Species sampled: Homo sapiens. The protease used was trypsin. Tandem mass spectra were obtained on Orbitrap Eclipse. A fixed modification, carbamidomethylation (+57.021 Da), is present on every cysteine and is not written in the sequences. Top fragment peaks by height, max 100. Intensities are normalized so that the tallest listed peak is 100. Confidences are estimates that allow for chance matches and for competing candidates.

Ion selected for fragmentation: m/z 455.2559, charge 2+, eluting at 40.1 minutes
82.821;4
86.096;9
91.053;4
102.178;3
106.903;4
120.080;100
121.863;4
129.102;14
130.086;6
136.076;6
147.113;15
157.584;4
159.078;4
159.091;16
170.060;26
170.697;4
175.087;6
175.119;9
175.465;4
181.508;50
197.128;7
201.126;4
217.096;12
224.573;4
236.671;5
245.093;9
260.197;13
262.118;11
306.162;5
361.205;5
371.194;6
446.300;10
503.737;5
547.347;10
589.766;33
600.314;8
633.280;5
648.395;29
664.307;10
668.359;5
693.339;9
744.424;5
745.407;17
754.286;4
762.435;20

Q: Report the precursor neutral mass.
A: M = (m/z − 1.00728) × 2 = 908.497 Da.

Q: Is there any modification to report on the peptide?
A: No, nothing to report.

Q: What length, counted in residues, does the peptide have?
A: The peptide is 8 residues long.

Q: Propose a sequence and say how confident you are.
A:
  FNTTSVIK (99%)

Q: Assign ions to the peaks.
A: 147.11: y1, 260.20: y2, 446.30: y4, 547.35: y5, 648.40: y6, 762.44: y7, 262.12: b2, 129.10: y1-H2O, 130.09: y1-NH3, 744.42: y7-H2O, 745.41: y7-NH3, 245.09: b2-NH3, 86.10: imm L/I, 120.08: imm F

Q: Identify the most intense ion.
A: The annotation at m/z 120.080 is imm F, which stands for the immonium ion of phenylalanine.

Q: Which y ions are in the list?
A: y1, y2, y4, y5, y6 and y7.